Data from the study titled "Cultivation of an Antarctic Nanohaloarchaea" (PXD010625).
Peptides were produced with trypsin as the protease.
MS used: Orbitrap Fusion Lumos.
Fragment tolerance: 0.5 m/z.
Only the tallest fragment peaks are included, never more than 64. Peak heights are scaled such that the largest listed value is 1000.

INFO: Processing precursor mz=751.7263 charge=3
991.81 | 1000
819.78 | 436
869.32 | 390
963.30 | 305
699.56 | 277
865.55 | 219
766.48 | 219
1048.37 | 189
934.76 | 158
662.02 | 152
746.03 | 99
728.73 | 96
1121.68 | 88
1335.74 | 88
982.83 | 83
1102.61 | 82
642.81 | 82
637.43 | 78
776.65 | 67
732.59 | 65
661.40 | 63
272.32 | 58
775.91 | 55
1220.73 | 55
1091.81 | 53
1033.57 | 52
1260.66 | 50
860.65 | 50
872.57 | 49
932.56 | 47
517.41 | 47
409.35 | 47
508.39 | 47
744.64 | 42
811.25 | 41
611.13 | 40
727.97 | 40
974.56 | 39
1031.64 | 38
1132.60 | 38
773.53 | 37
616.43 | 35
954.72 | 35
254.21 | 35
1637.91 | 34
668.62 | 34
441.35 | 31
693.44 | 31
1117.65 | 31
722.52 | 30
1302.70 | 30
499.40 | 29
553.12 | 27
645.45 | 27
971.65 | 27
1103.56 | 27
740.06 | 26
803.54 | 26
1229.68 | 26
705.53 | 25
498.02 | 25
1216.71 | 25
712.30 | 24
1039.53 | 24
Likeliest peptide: ASLGGMVSSKDVQKVEEVHPR, probability 0.99
Molecular formula: C95H161N29O32S
Error: -0.6 ppm
Share of listed intensity explained: 71%
Cleavages seen: 17 of 20
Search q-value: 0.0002
Peak labels:
991.81 | 1000 y18²⁺ or b19²⁺
819.78 | 436 y14²⁺
869.32 | 390 y15²⁺
963.30 | 305 y17²⁺
699.56 | 277 none
865.55 | 219 y7
766.48 | 219 y6
1048.37 | 189 y19²⁺
934.76 | 158 y16²⁺
662.02 | 152 none
746.03 | 99 p-H2O³⁺
728.73 | 96 none
1121.68 | 88 y9
1335.74 | 88 y11
982.83 | 83 b19-H2O²⁺ or y18-H2O²⁺
1102.61 | 82 none
642.81 | 82 y17³⁺
637.43 | 78 y5
776.65 | 67 none
732.59 | 65 y12²⁺
661.40 | 63 none
272.32 | 58 none
775.91 | 55 y13²⁺
1220.73 | 55 y10
1091.81 | 53 y20²⁺
1033.57 | 52 b11
1260.66 | 50 b13
860.65 | 50 none
872.57 | 49 none
932.56 | 47 none
517.41 | 47 none
409.35 | 47 y3
508.39 | 47 y4
744.64 | 42 b15²⁺
811.25 | 41 none
611.13 | 40 y10²⁺
727.97 | 40 none
974.56 | 39 none
1031.64 | 38 none
1132.60 | 38 b12
773.53 | 37 none
616.43 | 35 b7
954.72 | 35 none
254.21 | 35 none
1637.91 | 34 y14
668.62 | 34 y11²⁺
441.35 | 31 none
693.44 | 31 none
1117.65 | 31 none
722.52 | 30 none
1302.70 | 30 none
499.40 | 29 b6-H2O
553.12 | 27 none
645.45 | 27 none
971.65 | 27 none
1103.56 | 27 none
740.06 | 26 none
803.54 | 26 none
1229.68 | 26 none
705.53 | 25 none
498.02 | 25 none
1216.71 | 25 none
712.30 | 24 none
1039.53 | 24 none